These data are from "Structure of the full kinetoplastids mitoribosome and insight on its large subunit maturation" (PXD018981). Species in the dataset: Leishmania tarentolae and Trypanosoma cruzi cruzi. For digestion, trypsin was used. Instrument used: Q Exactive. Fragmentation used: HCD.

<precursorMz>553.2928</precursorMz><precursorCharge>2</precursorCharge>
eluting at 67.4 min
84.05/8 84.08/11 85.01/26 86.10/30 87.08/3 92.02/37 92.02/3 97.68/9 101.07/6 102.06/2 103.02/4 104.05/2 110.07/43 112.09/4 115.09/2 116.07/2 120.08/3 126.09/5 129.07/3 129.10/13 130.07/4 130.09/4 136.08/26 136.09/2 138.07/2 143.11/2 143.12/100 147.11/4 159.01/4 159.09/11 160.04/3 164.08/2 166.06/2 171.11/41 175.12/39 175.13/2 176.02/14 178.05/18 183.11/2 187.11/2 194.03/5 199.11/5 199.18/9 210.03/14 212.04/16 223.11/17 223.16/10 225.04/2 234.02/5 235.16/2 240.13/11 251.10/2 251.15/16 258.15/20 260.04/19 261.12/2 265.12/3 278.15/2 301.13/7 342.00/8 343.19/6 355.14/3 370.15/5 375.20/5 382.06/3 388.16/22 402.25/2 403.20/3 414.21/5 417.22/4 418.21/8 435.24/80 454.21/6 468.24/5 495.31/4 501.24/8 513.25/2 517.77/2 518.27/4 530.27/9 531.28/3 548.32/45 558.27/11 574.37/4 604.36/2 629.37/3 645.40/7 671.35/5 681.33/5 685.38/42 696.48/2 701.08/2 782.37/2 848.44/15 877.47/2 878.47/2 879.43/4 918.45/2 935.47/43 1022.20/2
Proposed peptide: AVSYHIPYR (firm, 99%)
Chemical formula: C52H76N14O13; Theoretical neutral mass: 1104.5716 Da; Error: -0.5 ppm; Intensity explained: 65%; Protein's organism: Leishmania tarentolae
Assigned peaks: a2 at 143.12 | y3 at 435.24 | y4 at 548.32 | y7 at 935.47 | imm(H) at 110.07 | y5 at 685.38 | b2 at 171.11 | y1 at 175.12 | imm(L/I) at 86.10 | imm(Y) at 136.08 | int SYH at 388.16 | b3 at 258.15 | int SY-28 at 223.11 | int HI at 251.15 | y6 at 848.44 | b3-18 at 240.13 | b5 at 558.27 | int HI-28 at 223.16 | a5 at 530.27 | int SYHI at 501.24 | y3-17 at 418.21 | int YH at 301.13 | y5^2 at 343.19 | b6 at 671.35 | y7^2 at 468.24 | int SYH-18 at 370.15 | int YHI at 414.21 | y3-18 at 417.22 | imm(R-17) at 112.09 | b4-18 at 403.20 | y7-17 at 918.45 | int VS at 187.11 | int SY at 251.10 | y8^2 at 517.77 | int PY at 261.12